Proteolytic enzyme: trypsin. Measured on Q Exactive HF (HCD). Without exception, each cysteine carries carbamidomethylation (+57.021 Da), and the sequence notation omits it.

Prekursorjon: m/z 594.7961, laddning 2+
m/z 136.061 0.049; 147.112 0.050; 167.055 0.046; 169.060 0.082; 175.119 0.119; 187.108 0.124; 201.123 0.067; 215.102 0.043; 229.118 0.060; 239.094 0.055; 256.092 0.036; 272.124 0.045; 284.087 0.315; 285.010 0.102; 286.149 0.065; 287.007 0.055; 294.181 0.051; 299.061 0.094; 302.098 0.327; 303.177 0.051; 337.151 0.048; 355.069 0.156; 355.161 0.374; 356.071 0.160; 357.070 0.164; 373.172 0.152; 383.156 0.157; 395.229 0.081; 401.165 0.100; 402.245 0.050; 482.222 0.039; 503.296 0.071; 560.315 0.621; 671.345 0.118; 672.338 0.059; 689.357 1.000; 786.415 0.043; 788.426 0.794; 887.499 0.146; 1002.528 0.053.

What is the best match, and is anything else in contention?
1. EGDVVEGTVQR (secure)

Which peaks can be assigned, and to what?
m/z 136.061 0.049 [?]; 147.112 0.050 [?]; 167.055 0.046 [?]; 169.060 0.082 [b(2)-H2O]; 175.119 0.119 [y(1)]; 187.108 0.124 [internal DV-CO]; 201.123 0.067 [internal TV]; 215.102 0.043 [internal DV]; 229.118 0.060 [internal VE]; 239.094 0.055 [?]; 256.092 0.036 [?]; 272.124 0.045 [internal GDV]; 284.087 0.315 [b(3)-H2O]; 285.010 0.102 [?]; 286.149 0.065 [y(2)-NH3]; 287.007 0.055 [?]; 294.181 0.051 [?]; 299.061 0.094 [?]; 302.098 0.327 [b(3)]; 303.177 0.051 [y(2)]; 337.151 0.048 [?]; 355.069 0.156 [?]; 355.161 0.374 [?]; 356.071 0.160 [?]; 357.070 0.164 [?]; 373.172 0.152 [a(4)]; 383.156 0.157 [b(4)-H2O]; 395.229 0.081 [?]; 401.165 0.100 [b(4)]; 402.245 0.050 [y(3)]; 482.222 0.039 [b(5)-H2O]; 503.296 0.071 [y(4)]; 560.315 0.621 [y(5)]; 671.345 0.118 [y(6)-H2O]; 672.338 0.059 [?]; 689.357 1.000 [y(6)]; 786.415 0.043 [?]; 788.426 0.794 [y(7)]; 887.499 0.146 [y(8)]; 1002.528 0.053 [y(9)].

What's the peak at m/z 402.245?
m/z 402.245 corresponds to y(3), i.e. the last 3 residues (VQR), charge 1+.